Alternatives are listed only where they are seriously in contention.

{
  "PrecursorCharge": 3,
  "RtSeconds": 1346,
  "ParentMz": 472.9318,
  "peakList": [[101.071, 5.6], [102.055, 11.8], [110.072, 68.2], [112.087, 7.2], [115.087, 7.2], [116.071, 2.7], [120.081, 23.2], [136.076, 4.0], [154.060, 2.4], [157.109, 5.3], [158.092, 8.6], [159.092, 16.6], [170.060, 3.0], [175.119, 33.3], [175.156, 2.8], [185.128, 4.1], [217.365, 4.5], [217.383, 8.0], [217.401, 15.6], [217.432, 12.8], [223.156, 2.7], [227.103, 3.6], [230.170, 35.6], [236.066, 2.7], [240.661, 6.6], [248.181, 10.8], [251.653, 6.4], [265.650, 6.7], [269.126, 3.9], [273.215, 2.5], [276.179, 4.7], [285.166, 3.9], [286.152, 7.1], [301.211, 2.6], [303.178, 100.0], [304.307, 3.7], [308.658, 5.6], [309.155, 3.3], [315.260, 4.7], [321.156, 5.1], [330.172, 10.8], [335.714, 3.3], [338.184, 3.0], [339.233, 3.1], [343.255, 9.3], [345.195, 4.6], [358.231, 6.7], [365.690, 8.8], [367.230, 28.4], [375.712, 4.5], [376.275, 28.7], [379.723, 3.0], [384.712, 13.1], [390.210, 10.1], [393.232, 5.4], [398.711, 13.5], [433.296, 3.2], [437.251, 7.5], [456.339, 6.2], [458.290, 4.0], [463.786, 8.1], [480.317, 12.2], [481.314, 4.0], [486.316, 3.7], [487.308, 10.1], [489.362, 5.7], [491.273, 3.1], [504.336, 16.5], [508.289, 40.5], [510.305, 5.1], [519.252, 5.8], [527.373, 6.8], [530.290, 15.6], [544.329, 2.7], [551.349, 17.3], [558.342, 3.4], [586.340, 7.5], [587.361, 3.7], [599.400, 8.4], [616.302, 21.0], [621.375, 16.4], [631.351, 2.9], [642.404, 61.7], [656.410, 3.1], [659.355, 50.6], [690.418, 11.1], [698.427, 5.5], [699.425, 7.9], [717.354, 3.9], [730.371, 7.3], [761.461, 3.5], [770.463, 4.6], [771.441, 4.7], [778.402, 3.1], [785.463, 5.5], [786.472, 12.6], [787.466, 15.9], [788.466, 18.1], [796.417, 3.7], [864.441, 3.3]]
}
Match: (+229.16)-QVSDHIAVYR
Chance of being right: 0.99
Lower-ranked matches: none in contention
Matched intensity: 31% | Cleavages seen: 8 of 9 | Species: Rattus norvegicus | Measured neutral mass: 1415.774 Da
Ion assignments: 101.071 Q immonium; 110.072 H immonium; 112.087 R-NH3 immonium; 136.076 Y immonium; 157.109 y1-H2O; 158.092 y1-NH3; 175.119 y1; 230.170 intact tag; 321.156 y2-NH3; 338.184 y2; 358.231 b1; 379.723 y6²⁺; 398.711 b5²⁺; 437.251 y3; 508.289 y4; 530.290 y9²⁺; 544.329 b3; 621.375 y5; 659.355 b4; 778.402 b5-H2O; 796.417 b5

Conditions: Taxonomy: Rattus norvegicus. The sample: material: adenohypophysis; multiplexed conditions: negative control and GnRH (gonadorelin) treated. Digestion protease: trypsin. Which instrument and fragmentation? Q Exactive HF and HCD.